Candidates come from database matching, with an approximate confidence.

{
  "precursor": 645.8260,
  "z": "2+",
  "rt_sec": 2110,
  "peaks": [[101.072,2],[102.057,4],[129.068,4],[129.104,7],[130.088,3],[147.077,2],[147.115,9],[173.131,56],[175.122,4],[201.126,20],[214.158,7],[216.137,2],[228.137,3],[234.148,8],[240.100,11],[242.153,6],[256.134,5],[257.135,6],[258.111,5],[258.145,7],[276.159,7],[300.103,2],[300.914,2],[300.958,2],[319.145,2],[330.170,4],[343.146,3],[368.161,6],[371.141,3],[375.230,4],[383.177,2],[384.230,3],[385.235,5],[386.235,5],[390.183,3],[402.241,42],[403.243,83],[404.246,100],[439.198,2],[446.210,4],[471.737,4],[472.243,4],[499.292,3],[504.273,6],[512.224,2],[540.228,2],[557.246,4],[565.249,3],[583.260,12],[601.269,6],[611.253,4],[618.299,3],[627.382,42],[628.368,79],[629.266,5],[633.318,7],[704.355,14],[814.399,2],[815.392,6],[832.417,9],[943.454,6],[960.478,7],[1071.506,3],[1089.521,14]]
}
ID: TDVRDAEQ[+0.9840]VEK, very likely
Mods: deamidation on Q8 | Formula: C52H87N15O23 | Calculated monoisotopic mass: 1289.6099 Da | Precursor mass error: +21.3 ppm | Explained intensity: 10% | Bonds covered: 6 of 10 | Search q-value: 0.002 | From protein: Bacilysin biosynthesis oxidoreductase (bacC, A0A2X0QAQ0) | Position in protein: 61-71 | Taxon: Brochothrix thermosphacta | Measured neutral mass: 1289.637 Da | Order not shown by the fragments: T1-D5
What each peak is:
  102.06 immonium E
  129.10 y1-H2O
  130.09 y1-NH3
  147.12 y1
  258.15 y2-H2O
  276.16 y2
  375.23 y3
  504.27 y4
  633.32 y5
  704.36 y6

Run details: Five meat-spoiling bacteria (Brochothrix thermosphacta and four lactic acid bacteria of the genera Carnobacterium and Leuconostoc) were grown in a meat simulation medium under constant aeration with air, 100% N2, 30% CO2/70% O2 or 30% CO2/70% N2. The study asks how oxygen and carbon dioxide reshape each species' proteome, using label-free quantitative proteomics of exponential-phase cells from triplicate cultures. The sample: material: bacterial cells; medium: meat simulation medium; time: exponential growth phase. Cleaved with trypsin. Which instrument and fragmentation? Q Exactive HF-X and HCD.